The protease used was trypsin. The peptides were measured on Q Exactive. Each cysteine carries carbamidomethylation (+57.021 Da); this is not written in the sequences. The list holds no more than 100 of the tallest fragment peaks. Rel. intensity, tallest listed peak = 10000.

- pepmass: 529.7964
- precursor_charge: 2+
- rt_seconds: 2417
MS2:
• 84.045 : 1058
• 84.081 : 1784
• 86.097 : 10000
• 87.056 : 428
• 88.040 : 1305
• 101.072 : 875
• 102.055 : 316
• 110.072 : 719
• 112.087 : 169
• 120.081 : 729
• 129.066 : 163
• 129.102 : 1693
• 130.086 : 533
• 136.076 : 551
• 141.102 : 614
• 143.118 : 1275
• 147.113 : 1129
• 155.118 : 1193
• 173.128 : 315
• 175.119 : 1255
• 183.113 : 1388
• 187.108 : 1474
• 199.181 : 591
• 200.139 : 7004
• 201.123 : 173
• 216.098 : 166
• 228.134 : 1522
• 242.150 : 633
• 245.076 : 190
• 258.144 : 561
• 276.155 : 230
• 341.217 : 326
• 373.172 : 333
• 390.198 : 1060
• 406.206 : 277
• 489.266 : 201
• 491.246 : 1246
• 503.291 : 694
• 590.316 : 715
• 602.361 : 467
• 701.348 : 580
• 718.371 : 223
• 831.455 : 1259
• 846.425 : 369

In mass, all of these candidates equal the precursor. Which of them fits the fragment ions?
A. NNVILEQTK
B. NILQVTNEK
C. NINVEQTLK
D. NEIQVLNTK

Choice B, NILQVTNEK. Matched ions (b and y): 1 for A, 9 for B, 3 for C and 1 for D.

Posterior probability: 0.99
Matched peaks: y1 147.11, y2 276.16, y3 390.20, y4 491.25, y5 590.32, y6 718.37, y7 831.46, b2 228.13, b3 341.22, y1-H2O 129.10, y1-NH3 130.09, y2-H2O 258.14, y3-NH3 373.17, y6-NH3 701.35, a1 87.06, a2 200.14, internal VT-CO 173.13, internal VT-H2O 183.11, internal VT 201.12, internal TN 216.10, internal LQ 242.15, imm E-H2O 84.05, imm K-NH3 84.08, imm L/I 86.10, imm Q 101.07, imm E 102.06